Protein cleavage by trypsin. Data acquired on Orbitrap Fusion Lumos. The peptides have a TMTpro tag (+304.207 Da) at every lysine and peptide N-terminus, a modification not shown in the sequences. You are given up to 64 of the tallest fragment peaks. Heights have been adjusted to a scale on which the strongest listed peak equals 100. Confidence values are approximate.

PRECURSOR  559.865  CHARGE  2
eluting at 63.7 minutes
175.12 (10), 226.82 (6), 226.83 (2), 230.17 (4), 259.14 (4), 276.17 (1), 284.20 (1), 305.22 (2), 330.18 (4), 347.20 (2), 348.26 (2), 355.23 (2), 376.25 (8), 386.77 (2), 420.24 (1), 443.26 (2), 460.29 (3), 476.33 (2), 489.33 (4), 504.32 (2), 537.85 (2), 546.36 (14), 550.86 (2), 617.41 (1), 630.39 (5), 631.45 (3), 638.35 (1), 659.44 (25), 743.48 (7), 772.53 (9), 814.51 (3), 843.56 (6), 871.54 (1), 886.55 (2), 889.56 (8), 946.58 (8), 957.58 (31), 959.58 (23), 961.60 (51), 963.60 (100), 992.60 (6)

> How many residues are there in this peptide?
Residues: 8.

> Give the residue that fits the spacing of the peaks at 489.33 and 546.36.
With a residue mass of 57.02, glycine (G) matches the gap of 57.03.

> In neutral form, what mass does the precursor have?
Take the m/z, subtract 1.00728, multiply what remains by 2, and you get 1117.715 Da.

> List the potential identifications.
ALGIIATR
P(correct): 0.99
Alternative assignments: n/a

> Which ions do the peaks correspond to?
175.12	y1
259.14	y2-NH3
276.17	y2
284.20	internal LGI
305.22	tag ion
330.18	y3-NH3
347.20	y3
348.26	a1
355.23	internal GIIA
376.25	b1
443.26	y4-NH3
460.29	y4
489.33	b2
546.36	b3
550.86	parent-H2O 2+
630.39	y6
631.45	a4
659.44	b4
743.48	y7
772.53	b5
843.56	b6

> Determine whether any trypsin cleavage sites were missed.
Missed cleavages: none.

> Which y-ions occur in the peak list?
y1, y2, y3, y4, y6 and y7.

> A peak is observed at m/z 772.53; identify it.
m/z 772.53, ion b5, the first 5 residues (ALGII), charge 1+.

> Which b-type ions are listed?
b1, b2, b3, b4, b5 and b6.